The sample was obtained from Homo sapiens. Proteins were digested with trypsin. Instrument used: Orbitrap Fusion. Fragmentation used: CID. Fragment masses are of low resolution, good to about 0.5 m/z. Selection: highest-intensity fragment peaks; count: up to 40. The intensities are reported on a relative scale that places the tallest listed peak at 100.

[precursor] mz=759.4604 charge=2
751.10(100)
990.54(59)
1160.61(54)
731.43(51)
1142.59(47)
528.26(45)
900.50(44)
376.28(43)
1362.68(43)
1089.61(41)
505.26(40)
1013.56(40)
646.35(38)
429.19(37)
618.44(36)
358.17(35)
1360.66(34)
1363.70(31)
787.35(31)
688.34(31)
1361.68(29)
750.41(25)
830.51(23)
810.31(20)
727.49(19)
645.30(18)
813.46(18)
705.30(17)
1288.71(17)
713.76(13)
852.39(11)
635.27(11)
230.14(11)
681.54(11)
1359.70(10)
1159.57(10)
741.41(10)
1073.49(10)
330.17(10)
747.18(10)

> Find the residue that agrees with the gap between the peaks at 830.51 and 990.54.
A difference of 160.03 is observed; it matches cysteine (C) with carbamidomethylation, residue mass 160.03.

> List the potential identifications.
(+229.16)-QAVC(+57.02)VLIEK(+229.16) (prob. 99%)

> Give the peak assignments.
y1 (376.28), y2 (505.26), y3 (618.44), y4 (731.43), y5 (830.51), y6 (990.54), y7 (1089.61), y8 (1160.61), b1 (358.17), b2 (429.19), b3 (528.26), b4 (688.34), b5 (787.35), b6 (900.50), b7 (1013.56), b8 (1142.59), y5-NH3 (813.46), a1 (330.17), precursor-H2O^2+ (750.41)

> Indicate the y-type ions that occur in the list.
y1, y2, y3, y4, y5, y6, y7 and y8.

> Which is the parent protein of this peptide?
Tubulin-specific chaperone D (TBCD, Q9BTW9), residues 678 to 686.

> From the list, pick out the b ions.
b1, b2, b3, b4, b5, b6, b7 and b8.

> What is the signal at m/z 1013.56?
The ion observed at m/z 1013.56 is b7. It represents the first 7 residues (QAVCVLI), charge 1+.